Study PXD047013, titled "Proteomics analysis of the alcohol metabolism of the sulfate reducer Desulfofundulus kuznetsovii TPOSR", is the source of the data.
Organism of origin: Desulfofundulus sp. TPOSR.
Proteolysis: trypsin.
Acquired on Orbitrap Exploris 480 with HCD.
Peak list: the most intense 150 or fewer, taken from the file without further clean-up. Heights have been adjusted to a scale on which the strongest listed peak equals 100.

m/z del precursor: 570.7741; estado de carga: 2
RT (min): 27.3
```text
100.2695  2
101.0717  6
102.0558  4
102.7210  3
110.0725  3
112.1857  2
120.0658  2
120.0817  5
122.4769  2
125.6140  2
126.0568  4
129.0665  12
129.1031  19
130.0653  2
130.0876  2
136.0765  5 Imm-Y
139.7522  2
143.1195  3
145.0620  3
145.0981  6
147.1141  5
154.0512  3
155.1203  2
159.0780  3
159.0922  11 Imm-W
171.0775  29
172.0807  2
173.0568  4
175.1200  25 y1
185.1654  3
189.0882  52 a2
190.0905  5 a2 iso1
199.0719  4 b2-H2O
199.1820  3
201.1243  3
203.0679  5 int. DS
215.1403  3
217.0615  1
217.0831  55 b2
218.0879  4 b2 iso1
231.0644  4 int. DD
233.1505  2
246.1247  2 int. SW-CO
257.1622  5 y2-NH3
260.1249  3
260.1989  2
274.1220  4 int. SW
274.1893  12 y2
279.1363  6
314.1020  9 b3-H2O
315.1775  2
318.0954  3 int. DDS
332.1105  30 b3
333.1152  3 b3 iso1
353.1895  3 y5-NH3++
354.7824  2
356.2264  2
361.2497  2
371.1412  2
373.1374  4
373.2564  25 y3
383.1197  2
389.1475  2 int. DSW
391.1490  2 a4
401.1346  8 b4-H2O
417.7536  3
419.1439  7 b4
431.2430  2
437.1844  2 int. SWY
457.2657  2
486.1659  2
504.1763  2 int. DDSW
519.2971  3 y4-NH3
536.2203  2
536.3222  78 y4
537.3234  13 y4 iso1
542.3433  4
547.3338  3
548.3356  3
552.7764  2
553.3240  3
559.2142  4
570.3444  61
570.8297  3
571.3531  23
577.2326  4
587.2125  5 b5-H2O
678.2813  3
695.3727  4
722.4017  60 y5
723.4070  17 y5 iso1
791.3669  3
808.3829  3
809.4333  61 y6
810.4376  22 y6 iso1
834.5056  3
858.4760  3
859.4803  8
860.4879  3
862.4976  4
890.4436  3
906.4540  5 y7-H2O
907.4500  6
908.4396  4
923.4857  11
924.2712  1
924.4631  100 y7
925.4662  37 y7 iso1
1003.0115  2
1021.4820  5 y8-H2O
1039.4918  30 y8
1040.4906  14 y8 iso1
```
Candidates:
  TDDSWYVVR [confident, 99%]
Modified residues: none
Molecular formula: C51H73N13O17
Matched intensity: 68%
Bond coverage: 8 of 8
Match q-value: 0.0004
Observed mass: 1139.534 Da
Peptide ends: one end was not made by the enzyme
Order taken from the database: none